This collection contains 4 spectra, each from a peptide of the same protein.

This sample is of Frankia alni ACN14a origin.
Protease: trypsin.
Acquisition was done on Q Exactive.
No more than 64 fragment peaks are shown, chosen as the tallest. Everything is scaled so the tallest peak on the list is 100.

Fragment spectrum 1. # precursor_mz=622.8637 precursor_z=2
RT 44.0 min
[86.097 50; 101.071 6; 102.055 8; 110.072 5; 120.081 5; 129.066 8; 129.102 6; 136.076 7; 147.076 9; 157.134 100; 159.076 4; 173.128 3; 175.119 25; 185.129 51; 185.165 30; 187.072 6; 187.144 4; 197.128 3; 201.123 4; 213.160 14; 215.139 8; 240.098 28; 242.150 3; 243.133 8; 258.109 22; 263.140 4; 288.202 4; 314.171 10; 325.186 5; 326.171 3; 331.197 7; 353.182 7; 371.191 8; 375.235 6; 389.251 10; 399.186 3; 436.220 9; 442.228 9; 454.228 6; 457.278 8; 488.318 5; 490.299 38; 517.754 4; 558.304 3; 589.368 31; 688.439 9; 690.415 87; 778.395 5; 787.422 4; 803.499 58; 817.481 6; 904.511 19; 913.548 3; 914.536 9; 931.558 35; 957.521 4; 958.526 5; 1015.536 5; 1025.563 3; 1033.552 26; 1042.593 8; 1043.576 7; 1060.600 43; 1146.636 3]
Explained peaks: 175.12 [y1+], 288.20 [y2+], 389.25 [y3+], 490.30 [y4+], 589.37 [y5+], 690.42 [y6+], 803.50 [y7+], 931.56 [y8+], 1060.60 [y9+], 185.13 [b2+], 314.17 [b3+], 442.23 [b4+], 957.52 [b9+], 913.55 [y8-H2O+], 914.54 [y8-NH3+], 457.28 [y8-H2O++], 1042.59 [y9-H2O+], 1043.58 [y9-NH3+], 157.13 [a2+], 173.13 [int(TV-CO)], 187.14 [int(LT-CO)], 197.13 [int(LT-H2O)], 201.12 [int(TV)], 215.14 [int(LT)], 240.10 [int(EQ-H2O)], 242.15 [int(QL)], 243.13 [int(IE)], 258.11 [int(EQ)], 353.18 [int(IEQ-H2O)], 371.19 [int(IEQ)], 86.10 [immonium L/I], 101.07 [immonium Q], 102.06 [immonium E], 958.53 [b9+ isotope]
Proposed sequence: AIEQLTVTTLR, 99%

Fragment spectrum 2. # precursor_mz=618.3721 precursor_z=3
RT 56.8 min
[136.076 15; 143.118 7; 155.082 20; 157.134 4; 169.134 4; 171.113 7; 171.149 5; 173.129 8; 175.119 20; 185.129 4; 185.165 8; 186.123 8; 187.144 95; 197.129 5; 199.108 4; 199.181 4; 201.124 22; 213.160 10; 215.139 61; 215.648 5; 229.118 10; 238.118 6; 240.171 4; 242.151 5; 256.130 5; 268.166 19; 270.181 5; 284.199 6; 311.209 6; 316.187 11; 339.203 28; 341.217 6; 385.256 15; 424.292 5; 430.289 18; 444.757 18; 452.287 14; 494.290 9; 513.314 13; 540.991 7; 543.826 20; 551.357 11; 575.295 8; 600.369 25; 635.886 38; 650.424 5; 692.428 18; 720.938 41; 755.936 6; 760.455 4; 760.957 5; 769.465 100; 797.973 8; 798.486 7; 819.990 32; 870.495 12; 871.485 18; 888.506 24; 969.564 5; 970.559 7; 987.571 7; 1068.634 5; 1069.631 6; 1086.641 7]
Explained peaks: 175.12 [y1+], 430.29 [y3+], 215.65 [y3++], 888.51 [y7+], 444.76 [y7++], 987.57 [y8+], 494.29 [y8++], 1086.64 [y9+], 543.83 [y9++], 600.37 [y10++], 635.89 [y11++], 692.43 [y12++], 720.94 [y13++], 769.47 [y14++], 513.31 [y14+++], 819.99 [y15++], 215.14 [b2+], 316.19 [b3+], 870.50 [y7-H2O+], 871.49 [y7-NH3+], 969.56 [y8-H2O+], 1068.63 [y9-H2O+], 760.46 [y14-H2O++], 760.96 [y14-NH3++], 197.13 [b2-H2O+], 187.14 [a2+], 143.12 [int(GL-CO)], 155.08 [int(PG)], 157.13 [int(LA-CO)], 171.11 [int(GL)], 185.13 [int(LA)], 185.17 [int(IV-CO)], 199.11 [int(TP)], 213.16 [int(IV)], 238.12 [int(TPG-H2O)], 242.15 [int(GLA)], 256.13 [int(TPG)], 268.17 [int(PGL)], 284.20 [int(AIV)], 339.20 [int(PGLA)], 452.29 [int(PGLAI)], 551.36 [int(PGLAIV)], 1069.63 [y9-H2O+ isotope]
Proposed sequence: TLTPGLAIVVPFVDRVR, 99%

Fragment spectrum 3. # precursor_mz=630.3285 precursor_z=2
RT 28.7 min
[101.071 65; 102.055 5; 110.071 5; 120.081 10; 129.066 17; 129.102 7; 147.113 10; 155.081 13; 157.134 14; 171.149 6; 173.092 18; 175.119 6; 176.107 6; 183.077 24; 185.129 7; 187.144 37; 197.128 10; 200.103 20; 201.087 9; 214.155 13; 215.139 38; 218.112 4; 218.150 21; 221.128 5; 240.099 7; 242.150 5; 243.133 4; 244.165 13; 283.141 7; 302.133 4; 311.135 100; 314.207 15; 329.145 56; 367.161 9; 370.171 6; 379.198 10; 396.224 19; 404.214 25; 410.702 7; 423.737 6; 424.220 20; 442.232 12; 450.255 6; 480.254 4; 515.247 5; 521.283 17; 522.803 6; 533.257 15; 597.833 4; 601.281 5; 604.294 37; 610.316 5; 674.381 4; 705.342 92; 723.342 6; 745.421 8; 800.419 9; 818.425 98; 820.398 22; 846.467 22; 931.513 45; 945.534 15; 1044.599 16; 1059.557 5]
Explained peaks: 147.11 [y1+], 218.15 [y2+], 404.21 [y4+], 533.26 [y5+], 604.29 [y6+], 705.34 [y7+], 818.43 [y8+], 931.51 [y9+], 201.09 [b2+], 329.15 [b3+], 442.23 [b4+], 129.10 [y1-H2O+], 515.25 [y5-H2O+], 800.42 [y8-H2O+], 521.28 [y10-H2O++], 183.08 [b2-H2O+], 311.14 [b3-H2O+], 424.22 [b4-H2O+], 102.06 [a1+], 173.09 [a2+], 187.14 [int(LT-CO)], 197.13 [int(LT-H2O)], 200.10 [int(AQ)], 214.16 [int(QI-CO)], 215.14 [int(LT)], 242.15 [int(QI)], 302.13 [int(TAE)], 101.07 [immonium Q]
Proposed sequence: EAQILTAEGEAK, 99%

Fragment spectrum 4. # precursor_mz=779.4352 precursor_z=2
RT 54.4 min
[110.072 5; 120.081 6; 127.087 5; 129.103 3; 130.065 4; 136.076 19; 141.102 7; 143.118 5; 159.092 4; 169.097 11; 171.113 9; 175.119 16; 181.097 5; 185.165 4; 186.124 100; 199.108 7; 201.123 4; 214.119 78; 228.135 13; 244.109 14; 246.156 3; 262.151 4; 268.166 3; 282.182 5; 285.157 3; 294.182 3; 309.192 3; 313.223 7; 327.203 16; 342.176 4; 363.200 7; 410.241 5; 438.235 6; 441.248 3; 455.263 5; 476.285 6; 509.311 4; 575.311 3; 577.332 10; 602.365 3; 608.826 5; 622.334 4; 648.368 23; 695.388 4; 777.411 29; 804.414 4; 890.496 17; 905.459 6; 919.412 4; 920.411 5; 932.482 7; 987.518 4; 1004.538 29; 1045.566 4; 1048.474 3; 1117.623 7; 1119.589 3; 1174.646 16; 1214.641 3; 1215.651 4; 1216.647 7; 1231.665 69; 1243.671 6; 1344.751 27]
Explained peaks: 175.12 [y1+], 262.15 [y2+], 363.20 [y3+], 476.29 [y4+], 577.33 [y5+], 648.37 [y6+], 777.41 [y7+], 890.50 [y8+], 1004.54 [y9+], 1117.62 [y10+], 1174.65 [y11+], 1231.67 [y12+], 1344.75 [y13+], 214.12 [b2+], 327.20 [b3+], 441.25 [b5+], 987.52 [y9-NH3+], 1214.64 [y12-NH3+], 309.19 [b3-H2O+], 186.12 [a2+], 143.12 [int(IG-CO)], 171.11 [int(IG)], 228.14 [int(LN)], 285.16 [int(GLN)], 342.18 [int(GGLN)], 1215.65 [y12-NH3+ isotope]
Proposed sequence: NVIGGLNLEATLTSR, 99%

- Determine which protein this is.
  Band 7 domain-containing protein (FRAAL2120, Q0RNW7).

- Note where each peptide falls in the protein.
  TLTPGLAIVVPFVDRVR (42-58), AIEQLTVTTLR (109-119), NVIGGLNLEATLTSR (120-134), EAQILTAEGEAK (218-229).

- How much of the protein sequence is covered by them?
  Covered residues: 55/320 (17%).